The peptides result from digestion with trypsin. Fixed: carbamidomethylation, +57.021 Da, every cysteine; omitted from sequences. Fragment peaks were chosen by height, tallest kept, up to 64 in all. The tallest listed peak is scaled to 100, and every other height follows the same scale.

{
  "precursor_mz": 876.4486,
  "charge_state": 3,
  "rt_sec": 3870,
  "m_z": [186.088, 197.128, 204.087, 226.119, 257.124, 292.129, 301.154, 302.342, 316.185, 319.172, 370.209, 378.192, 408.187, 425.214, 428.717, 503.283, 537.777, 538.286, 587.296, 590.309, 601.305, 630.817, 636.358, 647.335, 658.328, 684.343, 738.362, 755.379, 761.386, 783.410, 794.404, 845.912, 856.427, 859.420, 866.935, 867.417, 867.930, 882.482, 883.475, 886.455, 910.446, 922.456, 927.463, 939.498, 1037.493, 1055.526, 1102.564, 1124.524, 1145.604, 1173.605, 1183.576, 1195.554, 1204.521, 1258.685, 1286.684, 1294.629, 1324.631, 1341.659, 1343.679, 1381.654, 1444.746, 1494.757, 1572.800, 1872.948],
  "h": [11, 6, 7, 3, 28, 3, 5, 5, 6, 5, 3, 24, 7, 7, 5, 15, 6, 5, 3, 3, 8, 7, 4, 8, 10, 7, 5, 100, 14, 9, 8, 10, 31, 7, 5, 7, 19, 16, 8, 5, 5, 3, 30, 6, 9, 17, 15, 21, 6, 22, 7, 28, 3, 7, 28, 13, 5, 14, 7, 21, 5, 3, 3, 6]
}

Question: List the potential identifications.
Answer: VDGNRQIVGYAIGTQQATPGPANSGR
Est. probability: 99%

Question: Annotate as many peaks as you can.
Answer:
internal-AN: 186.088
internal-GPA: 226.119
internal-QQ: 257.124
internal-GYA: 292.129
y6^2+: 301.154
y3: 319.172
y8^2+: 378.192
y9^2+: 428.717
b11^2+: 587.296
y6: 601.305
y7: 658.328
y8-NH3: 738.362
y8: 755.379
b7: 783.410
y9: 856.427
b8: 882.482
b17^2+: 886.455
y10-NH3: 910.446
y10: 927.463
b9: 939.498
y11: 1055.526
b10: 1102.564
a11: 1145.604
b11: 1173.605
y12: 1183.576
a12: 1258.685
b12: 1286.684
y14-NH3: 1324.631
y14: 1341.659
b14: 1444.746
b15: 1572.800
b18: 1872.948

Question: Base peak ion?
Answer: The signal at m/z 755.379 corresponds to y8, namely the last 8 residues (PGPANSGR), charge 1+.